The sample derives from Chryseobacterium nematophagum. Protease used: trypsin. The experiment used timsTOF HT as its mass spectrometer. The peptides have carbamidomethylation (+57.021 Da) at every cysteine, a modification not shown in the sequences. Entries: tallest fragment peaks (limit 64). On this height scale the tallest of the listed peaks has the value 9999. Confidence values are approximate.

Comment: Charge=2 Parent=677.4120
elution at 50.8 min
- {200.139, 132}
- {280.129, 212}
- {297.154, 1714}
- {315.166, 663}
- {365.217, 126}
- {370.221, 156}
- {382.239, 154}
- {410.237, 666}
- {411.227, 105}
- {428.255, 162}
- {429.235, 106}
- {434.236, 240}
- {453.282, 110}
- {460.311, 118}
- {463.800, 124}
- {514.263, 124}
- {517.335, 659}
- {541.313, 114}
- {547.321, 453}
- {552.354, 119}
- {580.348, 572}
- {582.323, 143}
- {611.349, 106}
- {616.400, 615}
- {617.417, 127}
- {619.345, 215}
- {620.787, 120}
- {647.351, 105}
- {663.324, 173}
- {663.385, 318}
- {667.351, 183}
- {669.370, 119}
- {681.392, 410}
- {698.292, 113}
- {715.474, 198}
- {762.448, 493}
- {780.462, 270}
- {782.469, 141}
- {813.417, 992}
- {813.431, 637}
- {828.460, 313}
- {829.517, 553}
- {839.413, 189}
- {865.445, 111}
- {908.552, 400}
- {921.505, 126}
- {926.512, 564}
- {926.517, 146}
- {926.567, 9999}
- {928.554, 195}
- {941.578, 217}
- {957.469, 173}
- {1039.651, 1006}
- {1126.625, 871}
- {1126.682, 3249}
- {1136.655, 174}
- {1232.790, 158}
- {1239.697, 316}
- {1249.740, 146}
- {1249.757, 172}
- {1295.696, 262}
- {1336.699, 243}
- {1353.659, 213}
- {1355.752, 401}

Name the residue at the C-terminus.
The residue is lysine (K).

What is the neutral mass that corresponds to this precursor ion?
Taking the proton mass 1.00728 off the m/z and then multiplying by 2 gives 1352.809 Da.

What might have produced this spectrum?
NISIPNVVGLTVK, 99%

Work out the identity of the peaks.
200.139 is a2, 297.154 is b3-H2O, 315.166 is b3, 410.237 is b4-H2O, 411.227 is b4-NH3, 428.255 is b4, 460.311 is y4, 517.335 is y5, 580.348 is int(PNVVGL), 616.400 is y6, 715.474 is y7, 829.517 is y8, 908.552 is y9-H2O, 926.567 is y9, 1039.651 is y10, 1126.682 is y11

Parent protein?
PASTA domain-containing protein (D1631_05070, A0A3M7TEP6), residues 182 to 194 (not unique: other genes encoding it, 1).

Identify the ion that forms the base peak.
Ion y9 is the peak at m/z 926.567: the last 9 residues (PNVVGLTVK), charge 1+.

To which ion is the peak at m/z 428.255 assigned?
m/z 428.255 is b4: the first 4 residues (NISI), charge 1+.